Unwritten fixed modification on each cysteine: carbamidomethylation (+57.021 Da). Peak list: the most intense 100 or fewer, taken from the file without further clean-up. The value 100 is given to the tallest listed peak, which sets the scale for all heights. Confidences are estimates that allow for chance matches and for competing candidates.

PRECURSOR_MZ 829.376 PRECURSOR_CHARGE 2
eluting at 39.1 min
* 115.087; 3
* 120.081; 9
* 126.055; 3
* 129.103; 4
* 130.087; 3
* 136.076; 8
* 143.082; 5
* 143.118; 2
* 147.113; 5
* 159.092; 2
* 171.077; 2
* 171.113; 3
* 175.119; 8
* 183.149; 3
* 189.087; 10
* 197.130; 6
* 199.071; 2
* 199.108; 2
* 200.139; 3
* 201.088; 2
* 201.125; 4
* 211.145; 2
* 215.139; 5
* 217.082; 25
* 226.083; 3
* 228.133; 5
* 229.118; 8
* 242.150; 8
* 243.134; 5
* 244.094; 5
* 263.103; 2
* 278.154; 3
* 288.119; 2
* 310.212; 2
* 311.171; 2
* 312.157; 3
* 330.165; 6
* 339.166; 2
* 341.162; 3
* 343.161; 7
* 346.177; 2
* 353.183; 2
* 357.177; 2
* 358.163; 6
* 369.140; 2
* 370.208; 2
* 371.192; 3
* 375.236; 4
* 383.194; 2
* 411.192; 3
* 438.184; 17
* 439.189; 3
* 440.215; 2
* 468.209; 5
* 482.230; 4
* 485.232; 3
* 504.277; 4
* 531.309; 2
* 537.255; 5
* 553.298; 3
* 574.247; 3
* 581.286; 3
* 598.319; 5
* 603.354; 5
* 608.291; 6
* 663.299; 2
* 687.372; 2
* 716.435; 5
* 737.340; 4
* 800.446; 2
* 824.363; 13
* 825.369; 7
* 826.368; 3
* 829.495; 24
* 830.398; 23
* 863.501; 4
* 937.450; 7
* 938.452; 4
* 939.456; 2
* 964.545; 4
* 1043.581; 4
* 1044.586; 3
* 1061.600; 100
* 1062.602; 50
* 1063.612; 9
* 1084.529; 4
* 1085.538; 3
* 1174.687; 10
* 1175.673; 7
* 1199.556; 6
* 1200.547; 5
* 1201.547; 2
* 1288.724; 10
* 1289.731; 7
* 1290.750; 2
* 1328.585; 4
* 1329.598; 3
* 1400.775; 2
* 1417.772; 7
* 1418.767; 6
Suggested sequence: SELEDFLSEAVCMK, probability 99%
PTMs: only the fixed ones; Formula: C70H112N16O26S2; Explained intensity: 27%; Bond coverage: 12 of 13; Protein: Tyrosine-protein kinase receptor UFO (AXL, P30530); Location: 577-590; Measured neutral mass: 1656.737 Da; Stretches of unproven order: S1-E2
Marked peaks: 120.081 is Imm-F; 129.103 is y_1-H2O; 130.087 is y_1-NH3; 147.113 is y_1; 189.087 is a_2; 199.071 is b_2-H2O; 217.082 is b_2; 278.154 is y_2; 288.119 is int SEA; 312.157 is b_3-H2O; 330.165 is b_3; 358.163 is int LED; 438.184 is y_3; 439.189 is y_3 M+1; 537.255 is y_4; 574.247 is b_5; 608.291 is y_5; 737.340 is y_6; 824.363 is y_7; 825.369 is y_7 M+1; 826.368 is y_7 M+2; 937.450 is y_8; 938.452 is y_8 M+1; 939.456 is y_8 M+2; 1084.529 is y_9; 1085.538 is y_9 M+1; 1199.556 is y_10; 1328.585 is y_11; 1329.598 is y_11 M+1
Probably co-isolated: AAVENLPTFLVELSR (2+), giving 143.082 is b_2; 175.119 is y_1; 242.150 is b_3; 371.192 is b_4; 375.236 is y_3; 504.277 is y_4; 598.319 is b_6; 716.435 is y_6; 863.501 is y_7; 964.545 is y_8; 1061.600 is y_9; 1174.687 is y_10; 1288.724 is y_11; 1417.772 is y_12

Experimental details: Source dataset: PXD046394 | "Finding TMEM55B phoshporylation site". Sample: Homo sapiens. The sample: strain: U2OS; material: cells; genotype: TMEM55B wild type-GFP expression (adenovirus); treatment: sodium arsenite; dose: 300 µM; time: 2 h; extract: GFP pull-down, gel band, chymotrypsin digest. These are HCD spectra acquired on Orbitrap Fusion Lumos.